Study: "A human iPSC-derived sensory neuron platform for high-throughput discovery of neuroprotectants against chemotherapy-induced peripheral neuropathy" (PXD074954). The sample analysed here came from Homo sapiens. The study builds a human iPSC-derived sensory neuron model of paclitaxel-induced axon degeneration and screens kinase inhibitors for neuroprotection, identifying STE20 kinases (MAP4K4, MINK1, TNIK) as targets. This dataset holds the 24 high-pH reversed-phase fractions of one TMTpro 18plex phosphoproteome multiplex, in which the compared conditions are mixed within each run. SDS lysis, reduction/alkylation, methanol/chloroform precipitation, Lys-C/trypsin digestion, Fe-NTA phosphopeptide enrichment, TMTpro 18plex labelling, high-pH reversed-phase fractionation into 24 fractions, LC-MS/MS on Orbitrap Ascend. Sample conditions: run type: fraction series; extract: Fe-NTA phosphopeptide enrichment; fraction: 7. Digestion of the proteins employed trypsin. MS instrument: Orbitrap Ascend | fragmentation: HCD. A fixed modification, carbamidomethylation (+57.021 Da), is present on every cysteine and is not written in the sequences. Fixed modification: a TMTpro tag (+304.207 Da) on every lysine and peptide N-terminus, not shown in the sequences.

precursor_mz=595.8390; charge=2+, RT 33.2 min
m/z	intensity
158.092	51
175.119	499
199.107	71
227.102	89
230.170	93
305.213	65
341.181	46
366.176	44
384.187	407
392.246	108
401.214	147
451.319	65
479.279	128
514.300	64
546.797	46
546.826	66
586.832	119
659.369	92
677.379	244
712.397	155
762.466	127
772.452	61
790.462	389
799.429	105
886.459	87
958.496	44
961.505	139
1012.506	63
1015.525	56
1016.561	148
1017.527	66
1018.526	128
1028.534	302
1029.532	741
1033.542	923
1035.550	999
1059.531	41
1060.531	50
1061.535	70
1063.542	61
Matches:
#1 SSPTLPER (0.99)
Modifications: only the fixed ones | Chemical formula: C45[13C]7H88N12[15N]2O17 | Theoretical neutral mass: 1189.6627 Da | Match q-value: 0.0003 | Protein: Iroquois-class homeodomain protein IRX-1 (IRX1, P78414) | Position in protein: 432-439 | Protein's organism: Homo sapiens | Precursor neutral mass: 1189.663 Da
Assignments: 175.119 [y1], 384.187 [y3-NH3], 790.462 [b5], 677.379 [b4], 712.397 [y6], 1016.561 [b7], 401.214 [y3], 479.279 [b2], 762.466 [a5], 586.832 [precursor-H2O^2+], 392.246 [b1], 799.429 [y7], 659.369 [b4-H2O], 305.213 [whole tag], 514.300 [y4], 772.452 [b5-H2O], 158.092 [y1-NH3]